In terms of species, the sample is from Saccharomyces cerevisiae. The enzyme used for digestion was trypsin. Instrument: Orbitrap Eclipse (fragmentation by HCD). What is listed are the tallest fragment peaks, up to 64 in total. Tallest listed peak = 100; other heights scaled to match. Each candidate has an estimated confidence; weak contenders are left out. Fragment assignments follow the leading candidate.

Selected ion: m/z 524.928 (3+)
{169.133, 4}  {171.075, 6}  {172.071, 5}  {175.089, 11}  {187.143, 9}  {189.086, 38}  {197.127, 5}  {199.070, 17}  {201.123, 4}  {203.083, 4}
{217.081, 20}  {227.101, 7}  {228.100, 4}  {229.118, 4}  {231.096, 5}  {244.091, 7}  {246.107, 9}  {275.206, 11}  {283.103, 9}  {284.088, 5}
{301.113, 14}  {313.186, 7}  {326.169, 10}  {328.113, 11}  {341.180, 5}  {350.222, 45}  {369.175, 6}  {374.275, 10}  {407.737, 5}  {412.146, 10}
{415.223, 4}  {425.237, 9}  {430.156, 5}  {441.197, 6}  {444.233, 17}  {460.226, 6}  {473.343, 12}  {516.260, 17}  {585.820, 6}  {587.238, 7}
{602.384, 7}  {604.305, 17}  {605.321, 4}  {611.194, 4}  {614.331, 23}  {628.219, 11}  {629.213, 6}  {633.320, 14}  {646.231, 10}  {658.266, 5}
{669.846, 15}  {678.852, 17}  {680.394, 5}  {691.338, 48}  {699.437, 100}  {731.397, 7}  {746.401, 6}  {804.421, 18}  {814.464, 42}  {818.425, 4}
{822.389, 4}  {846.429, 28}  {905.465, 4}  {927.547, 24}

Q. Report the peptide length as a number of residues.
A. The peptide has 14 residues.

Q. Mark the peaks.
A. y2 +KK = 275.206, y3 +V = 374.275, y4 +V = 473.343, y5 +E = 602.384, y6 +P = 699.437, y6^2 = 350.222, y7 +D = 814.464, y7^2 = 407.737, y8 +L = 927.547, y10^2 +NE = 585.820, y11^2 +G = 614.331, y12^2 +E = 678.852, b2 +DT = 217.081, b6 = 646.231, y11-18^2 = 605.321, y12-18^2 = 669.846, b2-18 = 199.070, b3-18 = 328.113, b6-18 = 628.219, a2 = 189.086, int. GN = 172.071, int. LD-28 = 201.123, int. PE = 227.101, int. LD = 229.118, int. TE = 231.096, int. NE = 244.091, int. EGN-18 = 283.103, int. EGN = 301.113, int. LDP = 326.169, int. PEVV = 425.237, int. EGNE = 430.156, int. DPEV = 441.197

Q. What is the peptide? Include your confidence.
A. DTEGNELDPEVVKK
Posterior probability: 0.99
Likely interfering peptide: SGTISPWSSK, charge 2, m/z 525.26; its peaks: b3 = 246.107, y5 = 604.305, y6 = 691.338, y7 = 804.421, y8 = 905.465